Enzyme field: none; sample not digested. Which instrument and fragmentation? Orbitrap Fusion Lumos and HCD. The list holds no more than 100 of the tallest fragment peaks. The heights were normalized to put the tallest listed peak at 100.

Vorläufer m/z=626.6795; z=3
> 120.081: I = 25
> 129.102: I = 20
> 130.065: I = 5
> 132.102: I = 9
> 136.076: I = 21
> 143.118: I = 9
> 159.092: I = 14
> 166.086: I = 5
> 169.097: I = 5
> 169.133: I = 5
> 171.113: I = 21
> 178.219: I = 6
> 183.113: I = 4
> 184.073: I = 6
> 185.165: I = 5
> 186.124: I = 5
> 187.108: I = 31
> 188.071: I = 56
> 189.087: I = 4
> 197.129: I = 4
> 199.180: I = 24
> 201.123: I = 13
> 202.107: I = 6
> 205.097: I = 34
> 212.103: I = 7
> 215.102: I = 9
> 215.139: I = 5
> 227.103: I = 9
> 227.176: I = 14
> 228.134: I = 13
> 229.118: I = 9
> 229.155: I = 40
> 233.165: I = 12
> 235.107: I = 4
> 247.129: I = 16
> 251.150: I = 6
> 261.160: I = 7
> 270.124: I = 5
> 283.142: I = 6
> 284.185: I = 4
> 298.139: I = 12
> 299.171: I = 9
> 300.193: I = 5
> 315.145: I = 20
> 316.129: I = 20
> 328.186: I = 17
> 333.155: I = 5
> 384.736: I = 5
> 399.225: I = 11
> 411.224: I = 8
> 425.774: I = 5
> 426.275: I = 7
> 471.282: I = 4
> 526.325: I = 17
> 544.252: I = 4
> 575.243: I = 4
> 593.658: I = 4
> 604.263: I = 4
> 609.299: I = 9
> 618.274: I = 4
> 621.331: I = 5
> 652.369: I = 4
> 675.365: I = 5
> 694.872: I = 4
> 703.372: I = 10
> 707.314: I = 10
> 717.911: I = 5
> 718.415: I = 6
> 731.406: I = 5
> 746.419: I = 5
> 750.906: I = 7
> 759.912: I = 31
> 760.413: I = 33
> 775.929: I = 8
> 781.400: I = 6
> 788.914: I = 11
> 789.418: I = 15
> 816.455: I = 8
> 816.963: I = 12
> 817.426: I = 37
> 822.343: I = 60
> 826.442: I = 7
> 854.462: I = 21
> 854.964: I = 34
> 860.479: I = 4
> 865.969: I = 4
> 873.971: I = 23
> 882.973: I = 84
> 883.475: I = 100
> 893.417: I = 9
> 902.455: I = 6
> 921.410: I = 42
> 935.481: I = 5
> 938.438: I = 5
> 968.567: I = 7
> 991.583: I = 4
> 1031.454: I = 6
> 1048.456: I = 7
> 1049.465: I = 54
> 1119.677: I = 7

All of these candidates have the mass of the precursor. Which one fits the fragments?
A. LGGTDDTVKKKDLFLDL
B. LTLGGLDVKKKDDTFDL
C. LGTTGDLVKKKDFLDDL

Option A, LGGTDDTVKKKDLFLDL. Counting the matched b and y ions gives 12 for A, 6 for B and 7 for C.

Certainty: firm
Peak identities: 120.08: Imm-F; 132.10: y1; 143.12: a2; 171.11: b2; 228.13: b3; 229.12: y2-H2O; 247.13: y2; 717.91: y12++; 718.42: y12++ iso1; 750.91: b14-H2O++; 759.91: b14++; 760.41: b14++ iso1; 816.46: b15++; 816.96: b15++ iso1; 854.46: y15++; 854.96: y15++ iso1; 873.97: b16++; 882.97: y16++; 883.48: y16++ iso1; 991.58: y8; 1119.68: y9